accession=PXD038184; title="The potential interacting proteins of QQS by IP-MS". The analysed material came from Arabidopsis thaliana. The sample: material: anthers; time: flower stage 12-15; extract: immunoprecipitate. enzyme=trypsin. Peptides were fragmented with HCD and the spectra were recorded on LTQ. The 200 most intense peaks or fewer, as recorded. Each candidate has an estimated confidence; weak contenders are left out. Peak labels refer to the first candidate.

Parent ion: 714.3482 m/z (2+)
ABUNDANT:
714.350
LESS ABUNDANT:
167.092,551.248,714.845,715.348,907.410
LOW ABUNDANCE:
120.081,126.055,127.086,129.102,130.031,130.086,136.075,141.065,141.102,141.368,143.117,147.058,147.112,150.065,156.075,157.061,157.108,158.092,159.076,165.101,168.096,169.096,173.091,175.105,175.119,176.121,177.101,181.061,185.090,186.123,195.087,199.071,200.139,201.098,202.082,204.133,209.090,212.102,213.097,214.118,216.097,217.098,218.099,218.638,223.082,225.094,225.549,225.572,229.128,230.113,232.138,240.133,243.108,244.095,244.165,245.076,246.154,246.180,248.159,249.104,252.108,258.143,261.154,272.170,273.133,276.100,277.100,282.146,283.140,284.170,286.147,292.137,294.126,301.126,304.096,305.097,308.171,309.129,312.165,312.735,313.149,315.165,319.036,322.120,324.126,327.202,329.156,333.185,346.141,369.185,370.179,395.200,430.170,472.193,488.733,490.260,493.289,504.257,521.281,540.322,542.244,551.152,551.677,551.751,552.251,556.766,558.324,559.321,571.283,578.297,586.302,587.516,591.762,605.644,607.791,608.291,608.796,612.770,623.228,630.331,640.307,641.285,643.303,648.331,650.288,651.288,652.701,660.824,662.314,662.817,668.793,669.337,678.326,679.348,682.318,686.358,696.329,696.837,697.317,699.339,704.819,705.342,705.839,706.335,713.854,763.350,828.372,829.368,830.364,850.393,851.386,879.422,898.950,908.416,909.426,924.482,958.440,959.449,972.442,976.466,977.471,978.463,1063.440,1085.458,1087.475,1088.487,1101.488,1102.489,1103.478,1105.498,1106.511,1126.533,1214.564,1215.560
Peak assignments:
- 175.119: y1 +R
- 246.154: y2 +A
- 333.185: y3 +S
- 648.331: y6 +SVE
- 763.350: y7 +D
- 850.393: y8 +S
- 907.410: y9 +G
- 1101.488: y10 +H[Carbamidomethyl]
- 551.248: y10(2+)
- 1214.564: y11 +I
- 607.791: y11(2+)
- 214.118: b2 +NV
- 327.202: b3 +I
- 521.281: b4 +H[Carbamidomethyl]
- 578.297: b5 +G
- 157.108: y1-H2O
- 158.092: y1-NH3
- 229.128: y2-NH3
- 542.244: y10-H2O(2+)
- 504.257: b4-NH3
- 186.123: a2
- 493.289: a4
- 705.342: precursor-H2O(2+)
- 705.839: precursor-NH3(2+)
- 714.350: precursor(2+)
- 176.121: y1 13C
- 551.751: y10(2+) 13C
- 552.251: y10(2+) 13C2
- 608.291: y11(2+) 13C
- 608.796: y11(2+) 13C2
- 706.335: precursor-NH3(2+) 13C
- 908.416: y9 13C
- 909.426: y9 13C2
- 1102.489: y10 13C
- 1215.560: y11 13C
Likeliest peptide: NVIH[Carbamidomethyl]GSDSVESAR, strong
PTMs: carbamidomethylation on H4 | Mass error: +1.2 ppm | Share of listed intensity explained: 49% | Precursor neutral mass: 1426.682 Da